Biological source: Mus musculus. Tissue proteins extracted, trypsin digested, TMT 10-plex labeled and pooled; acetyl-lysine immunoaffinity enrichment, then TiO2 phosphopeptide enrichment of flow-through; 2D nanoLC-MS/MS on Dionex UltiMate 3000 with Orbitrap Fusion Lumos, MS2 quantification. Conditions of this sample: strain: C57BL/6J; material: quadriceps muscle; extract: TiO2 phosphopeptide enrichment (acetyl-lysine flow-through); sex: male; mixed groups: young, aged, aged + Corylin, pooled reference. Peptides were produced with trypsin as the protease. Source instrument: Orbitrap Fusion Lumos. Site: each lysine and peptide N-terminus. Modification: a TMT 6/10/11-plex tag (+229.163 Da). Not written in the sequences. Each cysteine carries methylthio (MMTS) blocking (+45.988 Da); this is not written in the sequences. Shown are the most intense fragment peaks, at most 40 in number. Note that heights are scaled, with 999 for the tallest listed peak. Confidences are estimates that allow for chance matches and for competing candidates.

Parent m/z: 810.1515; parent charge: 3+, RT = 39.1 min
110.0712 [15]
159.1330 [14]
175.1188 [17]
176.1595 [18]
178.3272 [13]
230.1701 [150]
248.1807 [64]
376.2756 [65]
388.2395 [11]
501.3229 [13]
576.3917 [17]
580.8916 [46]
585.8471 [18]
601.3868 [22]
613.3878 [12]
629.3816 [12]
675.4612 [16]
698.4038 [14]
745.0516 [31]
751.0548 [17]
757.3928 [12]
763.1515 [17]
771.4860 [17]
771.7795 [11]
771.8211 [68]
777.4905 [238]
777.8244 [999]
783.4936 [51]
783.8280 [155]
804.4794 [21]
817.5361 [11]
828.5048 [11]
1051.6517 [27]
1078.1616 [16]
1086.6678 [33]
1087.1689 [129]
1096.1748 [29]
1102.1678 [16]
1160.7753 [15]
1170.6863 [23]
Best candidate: GTIQS[+79.9663]KDAGKVTVK
Posterior probability: 99%
Other contenders: none found
Chemical formula: C93[13C]16H191N22[15N]4O32P
Calculated monoisotopic mass: 2427.4274 Da
Share of listed intensity explained: 28%
Backbone bonds with an ion: 7 of 13
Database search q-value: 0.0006
Precursor neutral mass: 2427.433 Da
What each peak is:
- 376.28: y1
- 576.39: y3
- 675.46: y4
- 1160.78: y7
- 580.89: y7++
- 388.24: b2
- 501.32: b3
- 629.38: b4
- 698.40: b5-H3PO4
- 1170.69: b7-H3PO4
- 585.85: b7-H3PO4++
- 828.50: b10-H3PO4++
- 601.39: a4
- 777.49: precursor-H3PO4+++
- 804.48: precursor-NH3+++
- 230.17: intact tag